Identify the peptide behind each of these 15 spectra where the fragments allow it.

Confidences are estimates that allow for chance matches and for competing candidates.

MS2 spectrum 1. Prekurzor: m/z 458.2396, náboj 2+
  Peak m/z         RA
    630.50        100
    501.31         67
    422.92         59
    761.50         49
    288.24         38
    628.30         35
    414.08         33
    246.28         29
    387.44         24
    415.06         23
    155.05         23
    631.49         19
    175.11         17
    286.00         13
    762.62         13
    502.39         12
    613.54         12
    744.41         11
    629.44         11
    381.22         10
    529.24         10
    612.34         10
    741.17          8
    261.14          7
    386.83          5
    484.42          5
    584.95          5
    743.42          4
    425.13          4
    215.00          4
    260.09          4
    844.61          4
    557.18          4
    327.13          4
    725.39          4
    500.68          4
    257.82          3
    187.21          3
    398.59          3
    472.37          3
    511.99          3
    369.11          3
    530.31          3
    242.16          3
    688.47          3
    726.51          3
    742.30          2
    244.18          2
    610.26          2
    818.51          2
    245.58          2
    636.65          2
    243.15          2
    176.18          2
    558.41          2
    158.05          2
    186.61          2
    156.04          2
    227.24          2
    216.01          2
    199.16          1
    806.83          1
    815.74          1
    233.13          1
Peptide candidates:
* (+26)-AGMENVLR 85%
* other 15%
Theoretical neutral mass: 914.4644 Da; Matched intensity: 65%
Ion assignments:
175.11 → y(1)
288.24 → y(2)
387.44 → y(3)
501.31 → y(4)
630.50 → y(5)
761.50 → y(6)
381.22 → y(6)^2
818.51 → y(7)
155.05 → b(2)
286.00 → b(3)
529.24 → b(5)
628.30 → b(6)
741.17 → b(7)
612.34 → y(5)-H2O
743.42 → y(6)-H2O
744.41 → y(6)-NH3
610.26 → b(6)-H2O
502.39 → y(4) iso1
530.31 → b(5) iso1
629.44 → b(6) iso1
631.49 → y(5) iso1
742.30 → b(7) iso1
762.62 → y(6) iso1

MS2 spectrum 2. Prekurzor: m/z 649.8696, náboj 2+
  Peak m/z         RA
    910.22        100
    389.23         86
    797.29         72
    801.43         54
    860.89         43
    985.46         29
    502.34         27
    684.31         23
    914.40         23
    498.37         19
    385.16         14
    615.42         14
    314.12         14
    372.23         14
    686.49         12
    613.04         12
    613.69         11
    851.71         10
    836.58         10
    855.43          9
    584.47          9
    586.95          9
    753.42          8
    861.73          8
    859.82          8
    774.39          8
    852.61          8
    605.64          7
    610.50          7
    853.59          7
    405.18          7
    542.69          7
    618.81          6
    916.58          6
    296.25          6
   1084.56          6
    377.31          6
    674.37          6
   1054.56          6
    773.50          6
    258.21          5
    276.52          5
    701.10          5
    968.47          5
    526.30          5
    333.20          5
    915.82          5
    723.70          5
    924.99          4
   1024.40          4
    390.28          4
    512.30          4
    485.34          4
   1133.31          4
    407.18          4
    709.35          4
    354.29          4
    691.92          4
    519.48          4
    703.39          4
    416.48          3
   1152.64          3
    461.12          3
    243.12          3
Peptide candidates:
* (+26)-TSVAIDAILNQK 90%
Theoretical neutral mass: 1297.7242 Da; Matched intensity: 65%
Ion assignments:
389.23 → y(3)
502.34 → y(4)
615.42 → y(5)
686.49 → y(6)
801.43 → y(7)
914.40 → y(8)
985.46 → y(9)
1084.56 → y(10)
314.12 → b(3)
385.16 → b(4)
498.37 → b(5)
613.04 → b(6)
684.31 → b(7)
797.29 → b(8)
910.22 → b(9)
1024.40 → b(10)
1152.64 → b(11)
372.23 → y(3)-NH3
968.47 → y(9)-NH3
296.25 → b(3)-H2O
390.28 → y(3) iso1

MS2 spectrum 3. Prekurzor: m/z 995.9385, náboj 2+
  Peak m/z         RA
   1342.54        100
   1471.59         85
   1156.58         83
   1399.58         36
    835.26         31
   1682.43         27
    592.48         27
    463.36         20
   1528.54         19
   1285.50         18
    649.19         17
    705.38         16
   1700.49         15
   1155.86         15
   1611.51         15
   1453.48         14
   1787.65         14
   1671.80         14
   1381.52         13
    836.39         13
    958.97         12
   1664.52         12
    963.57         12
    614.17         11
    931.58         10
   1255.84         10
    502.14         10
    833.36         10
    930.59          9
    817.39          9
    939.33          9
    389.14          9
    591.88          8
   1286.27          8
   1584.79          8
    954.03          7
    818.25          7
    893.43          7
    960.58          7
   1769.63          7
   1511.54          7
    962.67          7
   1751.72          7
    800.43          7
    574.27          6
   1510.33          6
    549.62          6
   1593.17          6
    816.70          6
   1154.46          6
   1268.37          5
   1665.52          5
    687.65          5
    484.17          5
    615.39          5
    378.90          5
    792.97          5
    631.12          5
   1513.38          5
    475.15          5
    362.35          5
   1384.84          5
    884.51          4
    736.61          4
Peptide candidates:
* (ac)-YNSIEGEYC(cam)QIETASGK 85%
* other 15%
Theoretical neutral mass: 1989.8626 Da; Matched intensity: 63%
Ion assignments:
362.35 → y(4)
463.36 → y(5)
705.38 → y(7)
833.36 → y(8)
1156.58 → y(10)
1285.50 → y(11)
1342.54 → y(12)
1471.59 → y(13)
1584.79 → y(14)
792.97 → y(14)^2
1671.80 → y(15)
893.43 → y(16)^2
649.19 → b(5)
835.26 → b(7)
1399.58 → b(11)
1528.54 → b(12)
1787.65 → b(15)
574.27 → y(6)-H2O
884.51 → y(16)-H2O^2
389.14 → b(3)-H2O
502.14 → b(4)-H2O
631.12 → b(5)-H2O
817.39 → b(7)-H2O
1381.52 → b(11)-H2O
1511.54 → b(12)-NH3
1769.63 → b(15)-H2O
836.39 → b(7) iso1

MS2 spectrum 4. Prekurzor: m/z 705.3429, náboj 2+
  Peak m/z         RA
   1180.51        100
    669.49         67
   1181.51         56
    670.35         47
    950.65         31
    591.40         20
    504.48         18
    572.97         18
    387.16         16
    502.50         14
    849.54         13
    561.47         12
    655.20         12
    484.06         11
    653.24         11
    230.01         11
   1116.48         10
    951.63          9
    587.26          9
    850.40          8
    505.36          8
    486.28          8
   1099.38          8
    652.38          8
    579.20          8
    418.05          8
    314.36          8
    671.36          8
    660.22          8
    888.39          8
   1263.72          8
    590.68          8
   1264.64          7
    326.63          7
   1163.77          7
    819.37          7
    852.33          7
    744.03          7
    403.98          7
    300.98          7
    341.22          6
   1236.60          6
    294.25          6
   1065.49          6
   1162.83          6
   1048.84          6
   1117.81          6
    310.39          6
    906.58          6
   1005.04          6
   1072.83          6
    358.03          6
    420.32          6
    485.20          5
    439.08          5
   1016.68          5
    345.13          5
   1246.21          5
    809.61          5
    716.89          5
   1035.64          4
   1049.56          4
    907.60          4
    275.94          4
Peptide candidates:
* TKDN(deam)TEESPIFK 95%
Theoretical neutral mass: 1408.6722 Da; Matched intensity: 49%
Ion assignments:
294.25 → y(2)
504.48 → y(4)
591.40 → y(5)
849.54 → y(7)
950.65 → y(8)
1065.49 → y(9)
1180.51 → y(10)
655.20 → y(11)^2
230.01 → b(2)
345.13 → b(3)
561.47 → b(5)
819.37 → b(7)
906.58 → b(8)
502.50 → b(9)^2
1116.48 → b(10)
1263.72 → b(11)
486.28 → y(4)-H2O
888.39 → b(8)-H2O
850.40 → y(7) iso1
907.60 → b(8) iso1
951.63 → y(8) iso1
1181.51 → y(10) iso1
1264.64 → b(11) iso1

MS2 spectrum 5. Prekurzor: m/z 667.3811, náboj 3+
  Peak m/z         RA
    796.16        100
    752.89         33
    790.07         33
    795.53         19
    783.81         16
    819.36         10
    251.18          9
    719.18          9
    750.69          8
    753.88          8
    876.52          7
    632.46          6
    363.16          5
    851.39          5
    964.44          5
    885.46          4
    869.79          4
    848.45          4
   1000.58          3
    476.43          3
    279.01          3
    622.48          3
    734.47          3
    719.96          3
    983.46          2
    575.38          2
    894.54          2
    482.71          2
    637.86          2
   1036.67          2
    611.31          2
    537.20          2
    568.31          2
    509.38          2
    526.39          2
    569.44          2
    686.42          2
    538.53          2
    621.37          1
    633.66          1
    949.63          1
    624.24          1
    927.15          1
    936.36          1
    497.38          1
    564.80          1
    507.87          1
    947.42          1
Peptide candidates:
* VLNGLGIAIISTSQ(deam)GVLTDK 95%
Theoretical neutral mass: 1999.1201 Da; Matched intensity: 23%
Ion assignments:
363.16 → y(3)
476.43 → y(4)
632.46 → y(6)
848.45 → y(8)
752.89 → y(15)^2
894.54 → y(18)^2
851.39 → b(9)
964.44 → b(10)
819.36 → b(17)^2
885.46 → y(18)-H2O^2
633.66 → y(6) iso1

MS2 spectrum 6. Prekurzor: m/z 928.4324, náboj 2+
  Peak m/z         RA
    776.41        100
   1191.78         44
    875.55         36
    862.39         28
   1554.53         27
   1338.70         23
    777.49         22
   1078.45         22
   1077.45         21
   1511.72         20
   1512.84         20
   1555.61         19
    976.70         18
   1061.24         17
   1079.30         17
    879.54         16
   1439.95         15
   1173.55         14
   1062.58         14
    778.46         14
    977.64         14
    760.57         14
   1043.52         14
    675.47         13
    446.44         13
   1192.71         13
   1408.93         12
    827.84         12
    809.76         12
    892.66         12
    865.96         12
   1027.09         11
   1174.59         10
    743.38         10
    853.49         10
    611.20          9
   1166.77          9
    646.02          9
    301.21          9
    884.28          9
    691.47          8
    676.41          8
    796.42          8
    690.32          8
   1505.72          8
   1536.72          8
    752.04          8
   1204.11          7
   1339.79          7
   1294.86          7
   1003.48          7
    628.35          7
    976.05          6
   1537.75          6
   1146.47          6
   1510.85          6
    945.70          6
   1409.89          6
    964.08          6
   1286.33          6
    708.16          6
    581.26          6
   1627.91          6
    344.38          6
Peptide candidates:
* NSVDTFNTTVTNDLGEK with an M+1 precursor 75%
* NSVDTFNTTVTN(deam)DLGEK 5%
* other 20%
A deamidated peptide is hard to tell from a heavier isotope of the unmodified one.
Ion assignments for the leading candidate:
446.44 → y(4)
675.47 → y(6)
776.41 → y(7)
875.55 → y(8)
976.70 → y(9)
1077.45 → y(10)
1191.78 → y(11)
1338.70 → y(12)
1439.95 → y(13)
827.84 → y(15)^2
301.21 → b(3)
879.54 → b(8)
1294.86 → b(12)
1536.72 → y(14)-H2O
760.57 → b(7)-H2O
1062.58 → b(10)-NH3
1505.72 → b(14)-NH3
777.49 → y(7) iso1
977.64 → y(9) iso1
1192.71 → y(11) iso1
1339.79 → y(12) iso1

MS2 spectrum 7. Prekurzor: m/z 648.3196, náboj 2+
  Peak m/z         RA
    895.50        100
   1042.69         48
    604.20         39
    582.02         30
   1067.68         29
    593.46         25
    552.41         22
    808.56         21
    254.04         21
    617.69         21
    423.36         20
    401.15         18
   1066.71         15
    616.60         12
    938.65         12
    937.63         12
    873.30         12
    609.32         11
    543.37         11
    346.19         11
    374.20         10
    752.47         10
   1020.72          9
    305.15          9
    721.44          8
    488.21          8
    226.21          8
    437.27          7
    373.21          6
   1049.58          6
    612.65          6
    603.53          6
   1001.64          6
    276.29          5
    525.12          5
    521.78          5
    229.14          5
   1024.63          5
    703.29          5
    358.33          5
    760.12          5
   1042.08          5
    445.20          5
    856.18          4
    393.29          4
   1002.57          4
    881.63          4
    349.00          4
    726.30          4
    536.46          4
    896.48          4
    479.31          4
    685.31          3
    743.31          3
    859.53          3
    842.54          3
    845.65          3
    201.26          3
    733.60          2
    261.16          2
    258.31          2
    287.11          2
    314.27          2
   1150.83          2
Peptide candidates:
* (+26)-NLFSSQGIM(ox)EK 80%
* other 20%
Ion assignments:
276.29 → y(2)
423.36 → y(3)
536.46 → y(4)
593.46 → y(5)
721.44 → y(6)
808.56 → y(7)
895.50 → y(8)
1042.69 → y(9)
254.04 → b(2)
401.15 → b(3)
488.21 → b(4)
1020.72 → b(9)
258.31 → y(2)-H2O
1024.63 → y(9)-H2O
685.31 → b(6)-H2O
743.31 → b(7)-NH3
226.21 → a(2)
373.21 → a(3)
845.65 → a(8)
896.48 → y(8) iso1

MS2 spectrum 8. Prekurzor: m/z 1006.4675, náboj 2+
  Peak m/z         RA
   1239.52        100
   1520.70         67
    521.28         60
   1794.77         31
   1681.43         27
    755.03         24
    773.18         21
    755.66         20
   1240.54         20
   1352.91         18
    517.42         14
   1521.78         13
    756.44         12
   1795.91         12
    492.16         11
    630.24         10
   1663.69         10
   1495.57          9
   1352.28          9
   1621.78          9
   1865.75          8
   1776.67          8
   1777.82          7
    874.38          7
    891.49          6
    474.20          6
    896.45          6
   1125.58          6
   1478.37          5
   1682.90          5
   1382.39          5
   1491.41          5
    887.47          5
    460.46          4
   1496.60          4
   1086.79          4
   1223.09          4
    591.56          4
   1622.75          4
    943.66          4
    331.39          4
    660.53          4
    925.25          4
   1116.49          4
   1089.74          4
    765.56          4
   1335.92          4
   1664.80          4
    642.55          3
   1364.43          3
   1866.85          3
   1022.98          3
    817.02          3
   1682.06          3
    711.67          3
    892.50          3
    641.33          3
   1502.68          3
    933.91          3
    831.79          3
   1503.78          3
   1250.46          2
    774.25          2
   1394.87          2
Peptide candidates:
* FDQTPALNQTC(triox)DIGEIAK 90%
Theoretical neutral mass: 2010.9204 Da; Matched intensity: 64%
Ion assignments:
331.39 → y(3)
460.46 → y(4)
517.42 → y(5)
630.24 → y(6)
896.45 → y(8)
1125.58 → y(10)
1239.52 → y(11)
1520.70 → y(14)
1621.78 → y(15)
492.16 → b(4)
773.18 → b(7)
887.47 → b(8)
1116.49 → b(10)
1382.39 → b(12)
1495.57 → b(13)
1681.43 → b(15)
1794.77 → b(16)
1865.75 → b(17)
1502.68 → y(14)-H2O
474.20 → b(4)-H2O
1250.46 → b(11)-NH3
1364.43 → b(12)-H2O
1663.69 → b(15)-H2O
1776.67 → b(16)-H2O
774.25 → b(7) iso1
1240.54 → y(11) iso1
1496.60 → b(13) iso1
1521.78 → y(14) iso1
1622.75 → y(15) iso1
1664.80 → b(15)-H2O iso1
1795.91 → b(16) iso1
1866.85 → b(17) iso1

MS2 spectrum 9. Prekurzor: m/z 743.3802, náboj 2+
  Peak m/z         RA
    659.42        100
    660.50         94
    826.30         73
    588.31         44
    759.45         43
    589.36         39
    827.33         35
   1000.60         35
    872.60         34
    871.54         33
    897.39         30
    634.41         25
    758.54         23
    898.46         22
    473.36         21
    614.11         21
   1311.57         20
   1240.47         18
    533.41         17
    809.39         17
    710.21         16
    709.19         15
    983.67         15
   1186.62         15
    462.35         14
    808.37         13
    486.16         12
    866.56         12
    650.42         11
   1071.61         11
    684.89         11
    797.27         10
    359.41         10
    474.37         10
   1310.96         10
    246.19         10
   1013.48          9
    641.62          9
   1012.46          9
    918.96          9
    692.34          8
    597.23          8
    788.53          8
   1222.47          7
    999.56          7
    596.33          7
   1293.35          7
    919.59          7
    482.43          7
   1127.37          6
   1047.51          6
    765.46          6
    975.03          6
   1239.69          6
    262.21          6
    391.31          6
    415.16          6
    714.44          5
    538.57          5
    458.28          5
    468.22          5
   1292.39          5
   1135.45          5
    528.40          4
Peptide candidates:
* ADLDAQLVADN(deam)IAR 85%
* other 15%
Theoretical neutral mass: 1484.7471 Da; Matched intensity: 44%
Ion assignments:
246.19 → y(2)
359.41 → y(3)
759.45 → y(7)
872.60 → y(8)
1000.60 → y(9)
1071.61 → y(10)
1186.62 → y(11)
650.42 → y(12)^2
415.16 → b(4)
486.16 → b(5)
614.11 → b(6)
826.30 → b(8)
897.39 → b(9)
1012.46 → b(10)
1127.37 → b(11)
1240.47 → b(12)
1311.57 → b(13)
468.22 → b(5)-H2O
596.33 → b(6)-H2O
597.23 → b(6)-NH3
710.21 → b(7)-NH3
808.37 → b(8)-H2O
809.39 → b(8)-NH3
1222.47 → b(12)-H2O
458.28 → a(5)
827.33 → b(8) iso1
898.46 → b(9) iso1

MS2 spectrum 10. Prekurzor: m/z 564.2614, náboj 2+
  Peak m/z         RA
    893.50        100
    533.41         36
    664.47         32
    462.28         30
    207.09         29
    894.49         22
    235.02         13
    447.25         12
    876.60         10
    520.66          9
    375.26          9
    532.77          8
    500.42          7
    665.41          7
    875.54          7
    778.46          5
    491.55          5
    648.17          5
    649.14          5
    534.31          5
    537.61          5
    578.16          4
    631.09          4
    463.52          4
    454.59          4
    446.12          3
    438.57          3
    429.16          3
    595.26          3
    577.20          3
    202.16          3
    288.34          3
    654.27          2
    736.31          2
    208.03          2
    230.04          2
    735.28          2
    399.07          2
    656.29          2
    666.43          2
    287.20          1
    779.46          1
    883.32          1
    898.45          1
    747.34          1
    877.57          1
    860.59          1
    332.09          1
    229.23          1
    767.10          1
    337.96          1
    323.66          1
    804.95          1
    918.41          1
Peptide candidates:
* SFN(deam)NMASSLR 85%
* SFNN(deam)MASSLR 15%
The peaks do not settle the modification site.
Theoretical neutral mass: 1126.5077 Da; Matched intensity: 80%
Ion assignments for the leading candidate:
288.34 → y(2)
375.26 → y(3)
462.28 → y(4)
533.41 → y(5)
664.47 → y(6)
778.46 → y(7)
893.50 → y(8)
520.66 → y(9)^2
235.02 → b(2)
595.26 → b(5)
875.54 → y(8)-H2O
876.60 → y(8)-NH3
447.25 → b(4)-NH3
577.20 → b(5)-H2O
578.16 → b(5)-NH3
736.31 → b(7)-NH3
207.09 → a(2)
534.31 → y(5) iso1
665.41 → y(6) iso1
779.46 → y(7) iso1
877.57 → y(8)-NH3 iso1
894.49 → y(8) iso1

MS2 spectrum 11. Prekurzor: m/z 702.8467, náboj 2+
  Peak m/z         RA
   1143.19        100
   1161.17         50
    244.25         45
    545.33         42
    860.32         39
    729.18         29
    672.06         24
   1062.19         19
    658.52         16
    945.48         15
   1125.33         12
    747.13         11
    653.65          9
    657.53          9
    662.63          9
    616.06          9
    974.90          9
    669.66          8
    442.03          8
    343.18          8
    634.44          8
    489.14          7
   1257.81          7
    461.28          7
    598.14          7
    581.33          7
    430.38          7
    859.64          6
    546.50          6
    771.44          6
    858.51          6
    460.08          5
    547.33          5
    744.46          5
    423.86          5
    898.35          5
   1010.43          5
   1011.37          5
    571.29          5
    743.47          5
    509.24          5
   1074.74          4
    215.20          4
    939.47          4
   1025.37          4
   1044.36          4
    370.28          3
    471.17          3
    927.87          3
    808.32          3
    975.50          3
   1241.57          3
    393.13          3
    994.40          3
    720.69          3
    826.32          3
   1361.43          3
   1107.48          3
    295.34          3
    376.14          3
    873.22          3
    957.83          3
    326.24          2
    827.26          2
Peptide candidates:
* (fo)-NTSESSLLDSVPK 90%
Theoretical neutral mass: 1403.6780 Da; Matched intensity: 49%
Ion assignments:
244.25 → y(2)
343.18 → y(3)
545.33 → y(5)
658.52 → y(6)
771.44 → y(7)
858.51 → y(8)
945.48 → y(9)
460.08 → b(4)
747.13 → b(7)
860.32 → b(8)
975.50 → b(9)
1062.19 → b(10)
326.24 → y(3)-NH3
442.03 → b(4)-H2O
616.06 → b(6)-H2O
729.18 → b(7)-H2O
1044.36 → b(10)-H2O
1241.57 → b(12)-NH3
1161.17 → y(11) or b(11)
546.50 → y(5) iso1

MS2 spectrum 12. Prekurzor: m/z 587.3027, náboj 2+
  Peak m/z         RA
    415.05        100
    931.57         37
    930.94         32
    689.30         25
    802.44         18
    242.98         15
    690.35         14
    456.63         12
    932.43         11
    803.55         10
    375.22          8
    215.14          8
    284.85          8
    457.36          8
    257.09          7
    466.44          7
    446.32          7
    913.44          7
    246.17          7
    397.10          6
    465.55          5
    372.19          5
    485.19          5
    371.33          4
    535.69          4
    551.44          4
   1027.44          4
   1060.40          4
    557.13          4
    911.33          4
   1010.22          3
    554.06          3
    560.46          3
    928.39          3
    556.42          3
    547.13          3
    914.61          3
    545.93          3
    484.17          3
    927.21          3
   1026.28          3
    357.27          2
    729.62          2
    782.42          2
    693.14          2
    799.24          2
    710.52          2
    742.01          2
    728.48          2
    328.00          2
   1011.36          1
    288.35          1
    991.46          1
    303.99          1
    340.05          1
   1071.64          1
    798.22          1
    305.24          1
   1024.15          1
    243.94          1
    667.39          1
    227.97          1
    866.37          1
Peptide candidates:
* LEQ(deam)LNEAEVK 90%
* LEQLN(deam)EAEVK 10%
The peaks do not settle the modification site.
Theoretical neutral mass: 1172.5925 Da; Matched intensity: 42%
Ion assignments for the leading candidate:
246.17 → y(2)
375.22 → y(3)
446.32 → y(4)
689.30 → y(6)
802.44 → y(7)
931.57 → y(8)
242.98 → b(2)
372.19 → b(3)
485.19 → b(4)
928.39 → b(8)
1027.44 → b(9)
357.27 → y(3)-H2O
913.44 → y(8)-H2O
782.42 → b(7)-NH3
911.33 → b(8)-NH3
215.14 → a(2)
690.35 → y(6) iso1
803.55 → y(7) iso1
914.61 → y(8)-H2O iso1
932.43 → y(8) iso1

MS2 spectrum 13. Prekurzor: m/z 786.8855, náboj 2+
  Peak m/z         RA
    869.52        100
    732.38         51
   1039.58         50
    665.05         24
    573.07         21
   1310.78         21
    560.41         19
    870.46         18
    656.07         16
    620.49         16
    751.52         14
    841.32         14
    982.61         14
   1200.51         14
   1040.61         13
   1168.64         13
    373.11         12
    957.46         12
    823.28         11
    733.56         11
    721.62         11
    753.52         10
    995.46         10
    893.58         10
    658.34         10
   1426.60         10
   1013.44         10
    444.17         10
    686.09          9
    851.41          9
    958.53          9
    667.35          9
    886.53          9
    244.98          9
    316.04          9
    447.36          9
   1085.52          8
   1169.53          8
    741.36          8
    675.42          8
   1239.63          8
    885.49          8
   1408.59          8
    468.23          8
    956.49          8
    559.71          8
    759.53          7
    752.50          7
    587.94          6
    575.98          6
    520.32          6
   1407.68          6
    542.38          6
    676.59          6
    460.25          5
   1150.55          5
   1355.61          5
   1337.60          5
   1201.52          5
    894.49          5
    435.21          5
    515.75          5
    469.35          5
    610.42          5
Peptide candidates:
* (ac)-GYAAEGIHGDLTQAK 65%
* other 35%
Ion assignments:
447.36 → y(4)
560.41 → y(5)
675.42 → y(6)
732.38 → y(7)
869.52 → y(8)
435.21 → y(8)^2
982.61 → y(9)
1039.58 → y(10)
520.32 → y(10)^2
1168.64 → y(11)
1239.63 → y(12)
620.49 → y(12)^2
1310.78 → y(13)
656.07 → y(13)^2
841.32 → b(8)
1013.44 → b(10)
1355.61 → b(13)
1426.60 → b(14)
542.38 → y(5)-H2O
658.34 → y(6)-NH3
1150.55 → y(11)-H2O
575.98 → y(11)-H2O^2
995.46 → b(10)-H2O
1337.60 → b(13)-H2O
1408.59 → b(14)-H2O
733.56 → y(7) iso1
870.46 → y(8) iso1
1040.61 → y(10) iso1
1169.53 → y(11) iso1

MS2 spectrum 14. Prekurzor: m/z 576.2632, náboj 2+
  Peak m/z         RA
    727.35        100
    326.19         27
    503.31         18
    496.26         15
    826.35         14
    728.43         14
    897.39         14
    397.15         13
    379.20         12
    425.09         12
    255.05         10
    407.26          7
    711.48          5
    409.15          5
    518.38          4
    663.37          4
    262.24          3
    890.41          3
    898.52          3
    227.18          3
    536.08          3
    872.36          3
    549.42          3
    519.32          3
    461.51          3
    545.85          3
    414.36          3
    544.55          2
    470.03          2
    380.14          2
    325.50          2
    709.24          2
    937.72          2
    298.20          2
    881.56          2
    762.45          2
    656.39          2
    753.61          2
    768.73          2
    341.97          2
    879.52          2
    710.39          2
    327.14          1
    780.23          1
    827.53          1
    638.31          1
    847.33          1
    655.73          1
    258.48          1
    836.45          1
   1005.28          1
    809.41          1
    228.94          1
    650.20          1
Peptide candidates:
* (+26)-LDAVC(cam)ASM(ox)SR 85%
* other 15%
Theoretical neutral mass: 1150.5111 Da; Matched intensity: 71%
Ion assignments:
262.24 → y(2)
409.15 → y(3)
496.26 → y(4)
727.35 → y(6)
826.35 → y(7)
897.39 → y(8)
255.05 → b(2)
326.19 → b(3)
425.09 → b(4)
890.41 → b(8)
407.26 → b(4)-H2O
872.36 → b(8)-H2O
227.18 → a(2)
397.15 → a(4)
728.43 → y(6) iso1
827.53 → y(7) iso1
898.52 → y(8) iso1

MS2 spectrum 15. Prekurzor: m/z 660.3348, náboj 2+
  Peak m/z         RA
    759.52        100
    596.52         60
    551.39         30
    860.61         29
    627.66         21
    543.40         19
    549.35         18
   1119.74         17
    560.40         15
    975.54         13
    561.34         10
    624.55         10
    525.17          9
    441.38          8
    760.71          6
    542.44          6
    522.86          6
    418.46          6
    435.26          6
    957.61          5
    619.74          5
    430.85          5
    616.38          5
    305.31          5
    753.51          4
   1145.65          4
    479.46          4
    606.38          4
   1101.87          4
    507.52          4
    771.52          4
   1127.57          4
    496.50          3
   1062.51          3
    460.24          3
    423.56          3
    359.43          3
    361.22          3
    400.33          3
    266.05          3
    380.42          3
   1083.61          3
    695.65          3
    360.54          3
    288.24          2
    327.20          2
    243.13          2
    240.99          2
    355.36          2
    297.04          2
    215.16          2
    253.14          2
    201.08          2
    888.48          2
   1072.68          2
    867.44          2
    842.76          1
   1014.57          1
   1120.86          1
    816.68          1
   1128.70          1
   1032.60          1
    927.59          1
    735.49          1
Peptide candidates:
* SLGSN(deam)TPINM(ox)IR 99%
Theoretical neutral mass: 1318.6551 Da; Matched intensity: 60%
Ion assignments:
288.24 → y(2)
435.26 → y(3)
549.35 → y(4)
759.52 → y(6)
380.42 → y(6)^2
860.61 → y(7)
430.85 → y(7)^2
975.54 → y(8)
1062.51 → y(9)
1119.74 → y(10)
560.40 → y(10)^2
460.24 → b(5)
561.34 → b(6)
771.52 → b(8)
1032.60 → b(10)
1145.65 → b(11)
957.61 → y(8)-H2O
551.39 → y(10)-H2O^2
327.20 → b(4)-H2O
543.40 → b(6)-H2O
753.51 → b(8)-H2O
1014.57 → b(10)-H2O
1127.57 → b(11)-H2O
760.71 → y(6) iso1
1120.86 → y(10) iso1

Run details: The origin of the sample is Bacillus subtilis subsp. subtilis str. 168. Enzymatic digestion was performed using trypsin. The measurements were made on Q Exactive Plus. MS2 resolution: low (0.5 m/z tolerance).